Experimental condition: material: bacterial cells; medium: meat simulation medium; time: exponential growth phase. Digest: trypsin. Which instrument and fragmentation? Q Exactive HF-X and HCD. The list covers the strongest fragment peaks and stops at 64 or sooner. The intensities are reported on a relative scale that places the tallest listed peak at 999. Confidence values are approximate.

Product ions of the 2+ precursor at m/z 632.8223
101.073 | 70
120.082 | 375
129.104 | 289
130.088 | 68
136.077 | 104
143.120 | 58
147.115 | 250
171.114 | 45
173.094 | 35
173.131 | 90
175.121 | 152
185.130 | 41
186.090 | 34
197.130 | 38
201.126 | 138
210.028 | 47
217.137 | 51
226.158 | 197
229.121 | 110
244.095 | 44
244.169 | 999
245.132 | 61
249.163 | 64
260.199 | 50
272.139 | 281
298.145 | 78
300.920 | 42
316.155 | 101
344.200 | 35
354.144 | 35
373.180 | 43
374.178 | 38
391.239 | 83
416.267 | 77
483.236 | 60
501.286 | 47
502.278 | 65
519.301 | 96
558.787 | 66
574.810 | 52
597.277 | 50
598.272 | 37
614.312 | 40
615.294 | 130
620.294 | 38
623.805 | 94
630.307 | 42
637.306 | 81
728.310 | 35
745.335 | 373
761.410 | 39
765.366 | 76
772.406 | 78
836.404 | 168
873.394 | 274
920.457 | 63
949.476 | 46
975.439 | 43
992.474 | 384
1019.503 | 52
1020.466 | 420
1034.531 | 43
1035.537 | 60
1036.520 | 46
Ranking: {"LDSIAQSDM(+15.99)LR": "95%"}
Calculated monoisotopic mass: 1263.6129 Da
Mass error: +13.5 ppm
Share of listed intensity explained: 16%
Cleavages seen: 6 of 10
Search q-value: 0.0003
Precursor neutral mass: 1263.630 Da
Stretches of unproven order: L1-D2, S7-L10
Assigned peaks:
101.073 → imm Q
175.121 → y1
201.126 → a2
229.121 → b2
298.145 → b3-H2O
316.155 → b3
374.178 → y6-H2O²⁺
637.306 → y5
765.366 → y6
772.406 → y7-CH4SO
836.404 → y7
1019.503 → y9-NH3
1036.520 → y9
Likely interfering peptide: RDPNFDQFPK, charge 2, m/z 632.31; its peaks: y1 147.115, y2 244.169, b2 272.139, y3 391.239, b4 483.236, y4 519.301, b5 630.307, b6 745.335, b7 873.394, b8 1020.466